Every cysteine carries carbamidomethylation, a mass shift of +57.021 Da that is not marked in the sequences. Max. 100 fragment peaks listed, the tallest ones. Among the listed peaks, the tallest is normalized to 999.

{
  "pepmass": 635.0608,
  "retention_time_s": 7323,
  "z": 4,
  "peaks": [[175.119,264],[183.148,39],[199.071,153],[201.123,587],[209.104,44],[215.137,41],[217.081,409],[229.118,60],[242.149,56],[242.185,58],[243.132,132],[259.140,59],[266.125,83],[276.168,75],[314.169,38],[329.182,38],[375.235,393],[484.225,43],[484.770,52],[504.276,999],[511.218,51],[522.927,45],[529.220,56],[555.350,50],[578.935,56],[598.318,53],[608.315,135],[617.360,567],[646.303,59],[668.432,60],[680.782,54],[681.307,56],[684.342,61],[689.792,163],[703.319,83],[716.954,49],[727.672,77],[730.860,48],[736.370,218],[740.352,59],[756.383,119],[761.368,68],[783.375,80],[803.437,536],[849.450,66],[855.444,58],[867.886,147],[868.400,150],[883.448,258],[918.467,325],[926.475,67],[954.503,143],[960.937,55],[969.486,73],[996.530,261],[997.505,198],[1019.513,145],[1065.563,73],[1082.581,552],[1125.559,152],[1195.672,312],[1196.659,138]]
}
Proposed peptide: DIKPSGTGESPLANLTDWLEVTR with a calcium ion in place of two protons (+37.947 Da); the site is not settled, probability 90%
Protein match: Leucine--tRNA ligase (leuS, Q8DS85); Location: 456-478; Organism: Streptococcus mutans
Fragment ions: 175.119: y1; 199.071: internal-TD-H2O; 201.123: a2; 215.137: internal-LT; 217.081: internal-TD; 229.118: b2; 242.185: internal-IK; 243.132: internal-LE; 259.140: y2-NH3; 276.168: y2; 329.182: internal-NLT; 375.235: y3; 504.276: y4; 598.318: b6; 617.360: y5; 646.303: b13^2; 703.319: b14^2; 756.383: b8; 803.437: y6; 867.886: b17^2; 918.467: y7; 960.937: b18^2; 1019.513: y8

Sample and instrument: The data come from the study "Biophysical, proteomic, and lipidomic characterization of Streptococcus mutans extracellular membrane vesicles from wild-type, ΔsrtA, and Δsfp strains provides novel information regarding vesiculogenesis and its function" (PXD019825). The material is from Streptococcus mutans serotype C. The proteins were cleaved with trypsin. Acquisition instrument: Q Exactive HF.